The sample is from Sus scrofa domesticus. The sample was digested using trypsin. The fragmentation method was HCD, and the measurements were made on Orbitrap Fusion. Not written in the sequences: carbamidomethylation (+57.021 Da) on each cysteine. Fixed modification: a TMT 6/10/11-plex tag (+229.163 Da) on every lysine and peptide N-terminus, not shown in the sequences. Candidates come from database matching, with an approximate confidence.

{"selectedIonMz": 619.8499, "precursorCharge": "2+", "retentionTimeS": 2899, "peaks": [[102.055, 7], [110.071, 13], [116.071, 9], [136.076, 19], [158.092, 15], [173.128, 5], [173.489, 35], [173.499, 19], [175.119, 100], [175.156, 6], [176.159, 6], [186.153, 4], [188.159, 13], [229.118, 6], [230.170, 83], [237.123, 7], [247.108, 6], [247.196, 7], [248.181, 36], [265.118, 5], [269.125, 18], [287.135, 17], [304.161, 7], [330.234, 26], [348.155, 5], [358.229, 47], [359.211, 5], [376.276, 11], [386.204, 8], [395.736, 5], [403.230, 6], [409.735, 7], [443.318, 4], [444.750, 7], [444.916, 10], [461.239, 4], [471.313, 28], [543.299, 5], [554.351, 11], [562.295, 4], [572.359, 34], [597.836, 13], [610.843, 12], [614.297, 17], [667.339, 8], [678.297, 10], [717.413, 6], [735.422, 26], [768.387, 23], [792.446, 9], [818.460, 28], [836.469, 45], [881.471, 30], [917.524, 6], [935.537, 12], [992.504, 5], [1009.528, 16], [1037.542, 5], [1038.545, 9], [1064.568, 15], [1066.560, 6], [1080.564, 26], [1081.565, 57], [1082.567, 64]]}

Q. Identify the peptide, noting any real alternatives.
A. {"QLTYTVER": "almost certain"}

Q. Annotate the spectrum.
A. 175.119 (y1 +R) | 304.161 (y2 +E) | 403.230 (y3 +V) | 667.339 (y5 +YT) | 768.387 (y6 +T) | 881.471 (y7 +L) | 358.229 (b1 +Q) | 471.313 (b2 +L) | 572.359 (b3 +T) | 735.422 (b4 +Y) | 836.469 (b5 +T) | 935.537 (b6 +V) | 158.092 (y1-NH3) | 287.135 (y2-NH3) | 386.204 (y3-NH3) | 554.351 (b3-H2O) | 717.413 (b4-H2O) | 818.460 (b5-H2O) | 917.524 (b6-H2O) | 330.234 (a1) | 443.318 (a2) | 610.843 (precursor-H2O^2) | 229.118 (VE internal) | 237.123 (TY-CO internal) | 247.108 (TY-H2O internal) | 265.118 (TY internal) | 102.055 (immonium E) | 136.076 (immonium Y) | 230.170 (tag ion)

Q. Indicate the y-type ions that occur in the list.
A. y1, y2, y3, y5, y6 and y7.

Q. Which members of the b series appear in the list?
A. b1, b2, b3, b4, b5 and b6.

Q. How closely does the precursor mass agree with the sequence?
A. Calc. m/z 619.8507, error -1.4 ppm.

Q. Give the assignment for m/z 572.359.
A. At m/z 572.359 the ion is b3, which denotes the first 3 residues (QLT), charge 1+.